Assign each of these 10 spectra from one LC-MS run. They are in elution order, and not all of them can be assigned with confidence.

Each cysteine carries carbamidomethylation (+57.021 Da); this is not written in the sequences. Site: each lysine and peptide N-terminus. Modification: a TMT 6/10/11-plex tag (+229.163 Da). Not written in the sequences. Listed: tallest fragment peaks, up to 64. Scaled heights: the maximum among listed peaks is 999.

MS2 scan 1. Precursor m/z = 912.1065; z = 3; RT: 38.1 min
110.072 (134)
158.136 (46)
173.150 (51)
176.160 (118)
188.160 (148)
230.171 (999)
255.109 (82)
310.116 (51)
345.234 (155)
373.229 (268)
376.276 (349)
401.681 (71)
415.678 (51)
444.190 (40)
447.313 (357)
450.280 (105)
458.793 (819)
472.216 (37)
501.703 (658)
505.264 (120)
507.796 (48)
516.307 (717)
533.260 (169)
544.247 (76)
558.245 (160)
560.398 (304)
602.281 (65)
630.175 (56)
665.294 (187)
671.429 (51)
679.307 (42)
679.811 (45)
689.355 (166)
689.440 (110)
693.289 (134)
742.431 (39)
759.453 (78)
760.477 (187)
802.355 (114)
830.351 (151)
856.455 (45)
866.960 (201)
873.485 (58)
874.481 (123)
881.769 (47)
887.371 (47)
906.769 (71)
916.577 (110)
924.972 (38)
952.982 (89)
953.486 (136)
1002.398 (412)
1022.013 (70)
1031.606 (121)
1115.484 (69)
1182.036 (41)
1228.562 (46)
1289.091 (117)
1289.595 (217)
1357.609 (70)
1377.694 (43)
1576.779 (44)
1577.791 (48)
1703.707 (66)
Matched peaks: no assignments
Top candidate: no reliable match

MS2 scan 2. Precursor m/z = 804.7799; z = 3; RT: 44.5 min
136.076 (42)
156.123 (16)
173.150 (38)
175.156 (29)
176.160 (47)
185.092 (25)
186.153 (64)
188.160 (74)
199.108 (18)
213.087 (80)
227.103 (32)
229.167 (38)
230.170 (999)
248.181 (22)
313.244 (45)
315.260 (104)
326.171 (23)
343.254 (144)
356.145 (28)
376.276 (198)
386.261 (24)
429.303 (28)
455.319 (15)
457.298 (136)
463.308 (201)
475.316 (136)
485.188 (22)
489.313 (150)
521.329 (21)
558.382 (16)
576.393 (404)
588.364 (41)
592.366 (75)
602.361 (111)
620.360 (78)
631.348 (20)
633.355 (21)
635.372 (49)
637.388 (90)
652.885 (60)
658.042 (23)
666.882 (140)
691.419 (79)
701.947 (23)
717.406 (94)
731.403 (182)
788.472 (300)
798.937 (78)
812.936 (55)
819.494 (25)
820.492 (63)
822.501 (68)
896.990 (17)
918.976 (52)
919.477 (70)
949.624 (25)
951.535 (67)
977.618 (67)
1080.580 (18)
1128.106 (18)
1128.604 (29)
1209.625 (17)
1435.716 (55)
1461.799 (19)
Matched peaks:
376.28: y1 +K
463.31: y2 +S
576.39: y3 +L
691.42: y4 +D
788.47: y5 +P
951.54: y6 +Y
1080.58: y7 +E
1209.63: y8 +E
1435.72: y10 +PQ(+0.98)
896.99: y11++ +K
343.25: b1 +L
457.30: b2 +N
620.36: b3 +Y
977.62: b4 +K
489.31: b4++
602.36: b6++ +PQ(+0.98)
666.88: b7++ +E
1461.80: b8 +E
731.40: b8++
812.94: b9++ +Y
918.98: b11++ +PD
558.38: y3-H2O
315.26: a1
429.30: a2
592.37: a3
949.62: a4
185.09: int. PD-CO
199.11: int. PQ(+0.98)-CO
213.09: int. PD
227.10: int. PQ(+0.98)
326.17: int. PDL
356.15: int. PQ(+0.98)E
455.32: int. KP
485.19: int. PQ(+0.98)EE
521.33: int. YK
635.37: int. NYK
136.08: imm. Y
230.17: whole tag
919.48: b11++ iso1
Top candidate: LNYKPQ(+0.98)EEYPDLSK (probable)
Stretches of unproven order: P5-Q6

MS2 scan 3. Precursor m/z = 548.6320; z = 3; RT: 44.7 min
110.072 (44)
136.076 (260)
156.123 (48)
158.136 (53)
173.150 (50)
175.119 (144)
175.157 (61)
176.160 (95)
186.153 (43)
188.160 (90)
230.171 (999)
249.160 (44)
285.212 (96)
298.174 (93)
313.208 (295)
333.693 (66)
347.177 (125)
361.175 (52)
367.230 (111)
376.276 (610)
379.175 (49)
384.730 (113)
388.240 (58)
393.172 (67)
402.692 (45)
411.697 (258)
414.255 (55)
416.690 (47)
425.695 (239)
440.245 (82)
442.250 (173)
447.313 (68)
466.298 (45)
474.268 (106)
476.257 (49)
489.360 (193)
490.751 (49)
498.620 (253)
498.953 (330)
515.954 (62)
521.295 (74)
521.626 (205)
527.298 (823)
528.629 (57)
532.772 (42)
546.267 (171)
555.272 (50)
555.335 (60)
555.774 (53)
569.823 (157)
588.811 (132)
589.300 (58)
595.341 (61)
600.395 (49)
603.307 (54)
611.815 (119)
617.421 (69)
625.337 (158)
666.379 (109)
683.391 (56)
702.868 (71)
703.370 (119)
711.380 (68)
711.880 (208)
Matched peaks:
376.28: y1 +K
489.36: y2 +L
617.42: y3 +Q
569.82: y7++
600.40: y3-NH3
440.25: y5-H2O++
625.34: y8-H2O++
442.25: b2-CH4SO
555.34: b3-CH4SO
683.39: b4-CH4SO
527.30: precursor-CH4SO+++
230.17: whole tag
Top candidate: M(+15.99)ELQEIQLK plus a calcium ion in place of two protons (+37.947 Da), site not determined (possible) / M(+15.99)EIQEIQLK plus a calcium ion in place of two protons (+37.947 Da), site not determined (possible)

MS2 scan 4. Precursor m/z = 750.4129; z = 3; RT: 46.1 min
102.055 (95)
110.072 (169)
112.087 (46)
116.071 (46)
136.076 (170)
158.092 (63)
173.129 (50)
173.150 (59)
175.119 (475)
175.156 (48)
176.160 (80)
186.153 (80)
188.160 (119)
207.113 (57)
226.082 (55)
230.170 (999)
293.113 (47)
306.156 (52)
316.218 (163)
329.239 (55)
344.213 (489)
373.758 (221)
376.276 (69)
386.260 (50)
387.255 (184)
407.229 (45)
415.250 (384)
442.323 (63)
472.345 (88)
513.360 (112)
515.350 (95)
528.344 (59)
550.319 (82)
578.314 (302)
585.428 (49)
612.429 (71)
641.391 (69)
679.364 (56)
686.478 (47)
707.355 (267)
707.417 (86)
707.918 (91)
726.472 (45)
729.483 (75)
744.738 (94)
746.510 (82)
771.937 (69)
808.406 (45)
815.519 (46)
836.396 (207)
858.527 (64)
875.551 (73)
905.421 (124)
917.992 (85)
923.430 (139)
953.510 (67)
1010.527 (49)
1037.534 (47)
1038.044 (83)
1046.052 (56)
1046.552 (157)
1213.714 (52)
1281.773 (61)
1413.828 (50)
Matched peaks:
175.12: y1 +R
746.51: y4 +TLK
373.76: y4++
875.55: y5 +E
1213.71: y8 +D(-18.01)QL
1413.83: y10 +SL
707.42: y10++
771.94: y11++ +E
917.99: y13++ +YE
953.51: y14++ +A
344.21: b1 +N
415.25: b2 +A
578.31: b3 +Y
707.36: b4 +E
836.40: b5 +E
923.43: b6 +S
158.09: y1-NH3
515.35: y2-NH3
729.48: y4-NH3
858.53: y5-NH3
905.42: b6-H2O
316.22: a1
387.26: a2
550.32: a3
679.36: a4
808.41: a5
744.74: precursor-NH3+++
226.08: int. D(-18.01)Q
293.11: int. YE
102.06: imm. E
112.09: imm. R-NH3
136.08: imm. Y
230.17: whole tag
707.92: y10++ iso1
Top candidate: NAYEESLD(-18.01)QLETLKR (probable)
Stretches of unproven order: D8-L10, T12-K14

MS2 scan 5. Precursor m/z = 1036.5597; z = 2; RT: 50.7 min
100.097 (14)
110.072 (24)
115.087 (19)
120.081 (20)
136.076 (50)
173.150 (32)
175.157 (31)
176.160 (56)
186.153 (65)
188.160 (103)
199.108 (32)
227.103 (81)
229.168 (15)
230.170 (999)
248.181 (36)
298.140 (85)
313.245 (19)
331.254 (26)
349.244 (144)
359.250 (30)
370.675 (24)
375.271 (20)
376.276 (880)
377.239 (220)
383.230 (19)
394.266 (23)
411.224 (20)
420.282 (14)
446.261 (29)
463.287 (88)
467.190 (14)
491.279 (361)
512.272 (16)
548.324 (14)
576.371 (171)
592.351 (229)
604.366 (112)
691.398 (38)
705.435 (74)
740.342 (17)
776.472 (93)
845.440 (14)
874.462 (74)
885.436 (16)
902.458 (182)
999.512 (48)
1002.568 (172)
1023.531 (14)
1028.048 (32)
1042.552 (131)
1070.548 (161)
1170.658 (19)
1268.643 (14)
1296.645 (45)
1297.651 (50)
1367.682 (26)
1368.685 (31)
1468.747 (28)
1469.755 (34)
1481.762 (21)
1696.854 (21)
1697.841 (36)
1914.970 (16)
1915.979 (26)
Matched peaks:
376.28: y1 +K
592.35: y3 +TD
705.44: y4 +I
776.47: y5 +A
1002.57: y7 +PE
1170.66: y9 +PA
1468.75: y13
377.24: b1 +F
491.28: b2 +N
604.37: b3 +I
691.40: b4 +S
845.44: b6 +N(-17.03)G
902.46: b7 +G
999.51: b8 +P
1070.55: b9 +A
1296.65: b11 +PE
1367.68: b12 +A
1696.85: b15 +ITD
359.25: y1-NH3
885.44: b7-NH3
349.24: a1
463.29: a2
576.37: a3
874.46: a7
1042.55: a9
1268.64: a11
1028.05: precursor-NH3++
199.11: int. PE-CO
227.10: int. PE
298.14: int. ISN(-17.03)
411.22: int. PEAI
512.27: int. PEAIT
120.08: imm. F
230.17: whole tag
1297.65: b11 iso1
1368.69: b12 iso1
1469.76: y13 iso1
Top candidate: FNISN(-17.03)GGPAPEAITDK (likely)

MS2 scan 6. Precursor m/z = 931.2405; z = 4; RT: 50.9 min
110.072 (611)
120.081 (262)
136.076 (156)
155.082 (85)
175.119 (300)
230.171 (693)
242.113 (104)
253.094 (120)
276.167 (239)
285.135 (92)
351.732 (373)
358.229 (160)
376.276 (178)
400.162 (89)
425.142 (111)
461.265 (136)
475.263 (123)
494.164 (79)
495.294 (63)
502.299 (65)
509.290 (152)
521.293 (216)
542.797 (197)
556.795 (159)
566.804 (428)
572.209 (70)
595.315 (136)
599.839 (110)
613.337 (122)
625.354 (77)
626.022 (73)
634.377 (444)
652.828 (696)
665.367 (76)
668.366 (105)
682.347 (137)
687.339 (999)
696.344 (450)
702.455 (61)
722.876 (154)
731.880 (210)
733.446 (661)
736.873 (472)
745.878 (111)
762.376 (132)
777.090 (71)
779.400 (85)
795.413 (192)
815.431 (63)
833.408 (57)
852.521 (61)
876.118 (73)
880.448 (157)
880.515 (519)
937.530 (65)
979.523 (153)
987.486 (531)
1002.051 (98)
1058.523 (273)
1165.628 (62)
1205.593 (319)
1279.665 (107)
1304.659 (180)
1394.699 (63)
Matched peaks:
175.12: y1 +R
502.30: y4 +VVE
665.37: y5 +Y
779.40: y6 +N
880.45: y7 +T
979.52: y8 +V
1165.63: y10 +SV
1279.67: y12 +GG
1394.70: y13 +D
702.46: b2 +KD
351.73: b2++
475.26: b4++ +SC
556.80: b5++ +Y
613.34: b6++ +L
937.53: b9++ +TW(+3.99)K
625.35: b9+++
1002.05: b10++ +E
668.37: b10+++
762.38: y6-NH3
136.08: imm. Y
230.17: whole tag
Top candidate: KDSCYLTW(+3.99)KEPLDDGGSVVTNYVVER (probable)
Stretches of unproven order: K1-D2, S3-C4, T7-K9, P11-D13, S17-V18, V23-E25

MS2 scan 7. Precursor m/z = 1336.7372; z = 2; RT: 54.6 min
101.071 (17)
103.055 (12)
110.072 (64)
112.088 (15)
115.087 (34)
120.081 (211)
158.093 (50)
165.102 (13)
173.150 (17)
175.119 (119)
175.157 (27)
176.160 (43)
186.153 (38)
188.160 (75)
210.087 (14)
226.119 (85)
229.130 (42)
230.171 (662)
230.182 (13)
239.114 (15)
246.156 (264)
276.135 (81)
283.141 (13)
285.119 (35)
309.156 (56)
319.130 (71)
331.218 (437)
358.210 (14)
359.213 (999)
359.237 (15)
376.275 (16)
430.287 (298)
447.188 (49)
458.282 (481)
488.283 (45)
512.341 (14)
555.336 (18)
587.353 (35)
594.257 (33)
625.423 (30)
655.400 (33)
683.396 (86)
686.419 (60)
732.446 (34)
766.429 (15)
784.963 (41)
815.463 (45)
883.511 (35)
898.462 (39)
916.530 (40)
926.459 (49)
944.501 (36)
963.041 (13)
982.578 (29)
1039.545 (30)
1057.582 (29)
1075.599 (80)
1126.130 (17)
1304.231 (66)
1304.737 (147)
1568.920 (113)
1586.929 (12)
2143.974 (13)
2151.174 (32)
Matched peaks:
175.12: y1 +R
246.16: y2 +A
488.28: y4 +LE
587.35: y5 +V
686.42: y6 +V
815.46: y7 +E
944.50: y8 +E
1057.58: y9 +I
1568.92: y12 +PGK
784.96: y12++
359.21: b1 +E
458.28: b2 +V
555.34: b3 +P
683.40: b4 +Q
158.09: y1-NH3
229.13: y2-NH3
766.43: b5-CH4SO
926.46: b6-CH4SO
1039.55: b7-CH4SO
331.22: a1
430.29: a2
655.40: a4
1304.23: precursor-CH4SO++
226.12: int. PQ
512.34: int. PGK
625.42: int. IPGK
883.51: int. PGKIEE
101.07: imm. Q
112.09: imm. R-NH3
230.17: whole tag
1304.74: precursor-CH4SO++ iso1
Top candidate: EVPQM(+15.99)CIPGKIEEVVLEAR selected as M+1 (confident)
Stretches of unproven order: M5-I7, P8-K10, L16-E17

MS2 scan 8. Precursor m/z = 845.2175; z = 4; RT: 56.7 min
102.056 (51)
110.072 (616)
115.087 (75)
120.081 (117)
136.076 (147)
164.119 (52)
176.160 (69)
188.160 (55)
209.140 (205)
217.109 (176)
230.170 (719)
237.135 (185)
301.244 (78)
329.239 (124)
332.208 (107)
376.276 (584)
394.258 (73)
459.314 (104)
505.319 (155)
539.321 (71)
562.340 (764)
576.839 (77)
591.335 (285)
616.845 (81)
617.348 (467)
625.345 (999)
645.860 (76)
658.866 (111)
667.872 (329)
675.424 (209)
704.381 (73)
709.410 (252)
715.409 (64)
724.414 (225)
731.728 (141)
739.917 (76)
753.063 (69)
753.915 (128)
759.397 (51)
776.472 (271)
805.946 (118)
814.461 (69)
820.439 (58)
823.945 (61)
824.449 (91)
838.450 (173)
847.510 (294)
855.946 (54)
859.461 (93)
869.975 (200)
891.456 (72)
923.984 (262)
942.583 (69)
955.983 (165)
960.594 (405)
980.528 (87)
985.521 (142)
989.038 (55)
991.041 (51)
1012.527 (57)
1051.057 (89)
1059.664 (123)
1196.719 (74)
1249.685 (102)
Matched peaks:
376.28: y1 +K
505.32: y2 +E
562.34: y3 +G
675.42: y4 +L
776.47: y5 +T
847.51: y6 +A
960.59: y7 +L
1059.66: y8 +V
1196.72: y9 +H
329.24: b1 +V
591.34: b3 +FD
539.32: b5++ +KE
1249.69: b7 +GN(+0.98)
625.35: b7++
704.38: b9++ +GT
753.92: b10++ +V
855.95: b12++ +M(+15.99)G
891.46: b13++ +A
955.98: b14++ +E
1012.53: b15++ +L
942.58: y7-H2O
301.24: a1
209.14: int. HV-CO
237.14: int. HV
102.06: imm. E
110.07: imm. H
120.08: imm. F
230.17: whole tag
Top candidate: VFDKEGN(+0.98)GTVM(+15.99)GAELRHVLATLGEK selected as M+2 (probable)
Stretches of unproven order: F2-D3, K4-E5, G6-N7, G8-T9, M11-G12

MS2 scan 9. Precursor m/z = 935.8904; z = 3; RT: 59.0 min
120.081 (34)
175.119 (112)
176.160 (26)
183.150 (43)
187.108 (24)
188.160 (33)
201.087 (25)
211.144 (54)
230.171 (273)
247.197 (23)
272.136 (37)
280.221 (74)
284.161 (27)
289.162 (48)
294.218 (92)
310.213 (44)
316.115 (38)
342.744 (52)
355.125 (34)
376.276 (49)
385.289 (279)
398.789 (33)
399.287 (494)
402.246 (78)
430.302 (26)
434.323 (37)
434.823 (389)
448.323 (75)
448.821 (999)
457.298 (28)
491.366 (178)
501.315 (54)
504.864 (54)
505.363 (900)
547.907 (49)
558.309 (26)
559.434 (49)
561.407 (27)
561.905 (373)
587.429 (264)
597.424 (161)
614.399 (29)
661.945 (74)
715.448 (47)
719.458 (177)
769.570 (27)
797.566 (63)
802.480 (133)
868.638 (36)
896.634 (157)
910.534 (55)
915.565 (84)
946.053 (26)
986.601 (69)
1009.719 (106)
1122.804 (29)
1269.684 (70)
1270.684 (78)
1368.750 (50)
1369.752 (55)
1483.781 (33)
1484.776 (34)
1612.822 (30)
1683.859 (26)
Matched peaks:
175.12: y1 +R
289.16: y2 +N
402.25: y3 +L
501.32: y4 +V
614.40: y5 +L
715.45: y6 +T
802.48: y7 +S
915.57: y8 +L
986.60: y9 +A
1269.68: y12 +D(-18.01)GE
1368.75: y13 +V
1483.78: y14 +D
1612.82: y15 +E
1683.86: y16 +A
587.43: b1 +K
294.22: b1++
342.74: b2++ +P
797.57: b3 +L
399.29: b3++
896.63: b4 +V
448.82: b4++
1009.72: b5 +I
505.36: b5++
1122.80: b6 +I
561.91: b6++
597.42: b7++ +A
661.95: b8++ +E
719.46: b9++ +D
910.53: b13++
946.05: b14++ +A
272.14: y2-NH3
559.43: a1
769.57: a3
868.64: a4
183.15: int. PL-CO
201.09: int. AE
211.14: int. PL
310.21: int. PLV
316.12: int. AED
355.13: int. D(-18.01)GEA
230.17: whole tag
1270.68: y12 iso1
1369.75: y13 iso1
1484.78: y14 iso1
Top candidate: KPLVIIAEDVD(-18.01)GEALSTLVLNR (likely) / KPLVIIAEDVDGE(-18.01)ALSTLVLNR (unlikely)

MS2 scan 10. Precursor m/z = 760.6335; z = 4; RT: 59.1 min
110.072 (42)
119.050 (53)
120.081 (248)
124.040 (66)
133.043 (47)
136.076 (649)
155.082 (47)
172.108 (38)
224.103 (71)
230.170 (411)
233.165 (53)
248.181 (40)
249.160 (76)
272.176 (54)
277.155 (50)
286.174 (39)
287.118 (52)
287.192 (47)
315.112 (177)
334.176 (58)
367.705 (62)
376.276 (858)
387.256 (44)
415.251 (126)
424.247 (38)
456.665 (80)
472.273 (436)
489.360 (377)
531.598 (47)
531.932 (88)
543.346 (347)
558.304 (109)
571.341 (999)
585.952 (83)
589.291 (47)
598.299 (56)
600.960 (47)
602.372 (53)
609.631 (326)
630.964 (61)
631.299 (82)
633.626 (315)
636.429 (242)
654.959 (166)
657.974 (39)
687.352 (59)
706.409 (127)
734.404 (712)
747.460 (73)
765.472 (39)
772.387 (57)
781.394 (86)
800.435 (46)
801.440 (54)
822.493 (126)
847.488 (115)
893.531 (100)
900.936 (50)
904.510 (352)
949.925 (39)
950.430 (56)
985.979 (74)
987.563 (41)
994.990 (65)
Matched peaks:
376.28: y1 +K
489.36: y2 +I
636.43: y3 +F
765.47: y4 +E
822.49: y5 +G
893.53: y6 +A
781.39: y12++
994.99: y16++
287.19: b1 +G
415.25: b2 +Q
472.27: b3 +G
571.34: b4 +V
734.40: b5 +Y
847.49: b6 +L
904.51: b7 +G
747.46: y4-H2O
772.39: y12-H2O++
985.98: y16-H2O++
387.26: a2
543.35: a4
706.41: a5
155.08: int. PG
249.16: int. YL-CO
277.16: int. YL
315.11: int. PGC
334.18: int. YLG
120.08: imm. F
133.04: imm. C(cam)
136.08: imm. Y
230.17: whole tag
Top candidate: GQGVYLGM(+15.99)PGCLPAYDALAGEFIK with a calcium ion in place of two protons (+37.947 Da); the site is not settled (possible) / GQGVYLGMP(+15.99)GCLPAYDALAGEFIK and a calcium ion in place of two protons (+37.947 Da), position not fixed by the fragments (unlikely)

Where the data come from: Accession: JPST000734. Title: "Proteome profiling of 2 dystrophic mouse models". Sample species: Mus musculus. Experimental condition: strain: C57BL/6 background; material: tibialis anterior muscle; health: mixed: healthy and Duchenne muscular dystrophy models; time: 16 weeks of age; multiplexed genotypes: wild type, mdx, mdx52 (3 mice each); fraction: IEF fraction 46. Enzyme: trypsin. Instrument and fragmentation method: Q Exactive, HCD.